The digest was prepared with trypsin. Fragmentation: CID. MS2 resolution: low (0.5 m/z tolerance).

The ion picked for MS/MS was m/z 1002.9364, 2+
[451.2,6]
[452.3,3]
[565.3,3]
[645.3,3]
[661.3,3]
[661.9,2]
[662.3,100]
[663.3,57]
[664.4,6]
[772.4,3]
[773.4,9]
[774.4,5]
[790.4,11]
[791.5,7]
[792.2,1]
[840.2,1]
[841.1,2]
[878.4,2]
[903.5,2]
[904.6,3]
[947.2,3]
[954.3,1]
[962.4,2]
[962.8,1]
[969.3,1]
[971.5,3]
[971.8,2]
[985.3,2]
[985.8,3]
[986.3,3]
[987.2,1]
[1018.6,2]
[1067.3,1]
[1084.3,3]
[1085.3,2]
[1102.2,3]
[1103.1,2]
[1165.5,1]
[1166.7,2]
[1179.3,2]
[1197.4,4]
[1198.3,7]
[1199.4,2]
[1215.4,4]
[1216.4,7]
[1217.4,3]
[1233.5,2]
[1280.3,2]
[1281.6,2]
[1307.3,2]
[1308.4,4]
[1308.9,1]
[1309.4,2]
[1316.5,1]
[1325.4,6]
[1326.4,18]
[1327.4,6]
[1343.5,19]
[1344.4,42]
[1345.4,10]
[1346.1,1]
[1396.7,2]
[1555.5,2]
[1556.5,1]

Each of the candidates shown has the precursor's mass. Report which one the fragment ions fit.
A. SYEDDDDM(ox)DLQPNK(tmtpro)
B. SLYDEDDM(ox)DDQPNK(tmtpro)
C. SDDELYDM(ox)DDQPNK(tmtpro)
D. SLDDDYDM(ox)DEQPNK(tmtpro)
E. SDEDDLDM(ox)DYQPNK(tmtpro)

Candidate A: SYEDDDDM(ox)DLQPNK(tmtpro). Matched b and y ions stand at 14 for A, 7 for B, 7 for C, 7 for D and 6 for E.

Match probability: 99%
Identified fragments:
- y1, 451.2
- y2, 565.3
- y3-NH3, 645.3
- y3, 662.3
- y3 isotope, 663.3
- y4-H2O, 772.4
- y4-NH3, 773.4
- y4-NH3 isotope, 774.4
- y4, 790.4
- y4 isotope, 791.5
- b7, 840.2
- y5, 903.5
- b8-H2O, 969.3
- y6, 1018.6
- b9-H2O, 1084.3
- b9-H2O isotope, 1085.3
- b9, 1102.2
- b9 isotope, 1103.1
- b10-H2O, 1197.4
- b10-NH3, 1198.3
- b10-NH3 isotope, 1199.4
- b10, 1215.4
- b11-H2O, 1325.4
- b11-NH3, 1326.4
- b11-NH3 isotope, 1327.4
- b11, 1343.5